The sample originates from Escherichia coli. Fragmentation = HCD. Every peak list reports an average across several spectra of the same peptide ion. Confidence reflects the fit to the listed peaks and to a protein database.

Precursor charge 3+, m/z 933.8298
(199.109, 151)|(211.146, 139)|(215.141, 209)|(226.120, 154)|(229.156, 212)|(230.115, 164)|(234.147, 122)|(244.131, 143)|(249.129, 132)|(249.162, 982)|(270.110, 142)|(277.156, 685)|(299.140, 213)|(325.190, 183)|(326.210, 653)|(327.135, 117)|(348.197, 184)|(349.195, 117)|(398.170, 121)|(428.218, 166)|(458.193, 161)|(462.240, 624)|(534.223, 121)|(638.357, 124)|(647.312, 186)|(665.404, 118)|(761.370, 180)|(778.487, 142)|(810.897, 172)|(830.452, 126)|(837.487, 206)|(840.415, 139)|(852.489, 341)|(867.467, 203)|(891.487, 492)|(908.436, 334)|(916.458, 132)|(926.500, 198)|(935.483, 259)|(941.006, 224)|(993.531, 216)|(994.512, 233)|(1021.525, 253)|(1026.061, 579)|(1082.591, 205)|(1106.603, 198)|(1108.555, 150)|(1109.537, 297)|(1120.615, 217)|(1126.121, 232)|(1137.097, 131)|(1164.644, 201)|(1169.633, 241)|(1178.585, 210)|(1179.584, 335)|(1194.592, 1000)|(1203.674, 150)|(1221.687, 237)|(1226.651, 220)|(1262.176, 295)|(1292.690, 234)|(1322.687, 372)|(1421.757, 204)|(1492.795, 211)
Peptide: LYANSSIGLFGALAVKPSGLSFEQAMK, probability 0.99
Fragment assignments:
y3	349.195
y12	1322.687
y13	1421.757
y14	1492.795
y17^2+	867.467
y18^2+	941.006
y20^2+	1026.061
y21^2+	1082.591
y22^2+	1126.121
y23^2+	1169.633
y24^2+	1226.651
y25^2+	1262.176
b2	277.156
b3	348.197
b4	462.240
y8-18	935.483
y16-17^2+	830.452
a2	249.162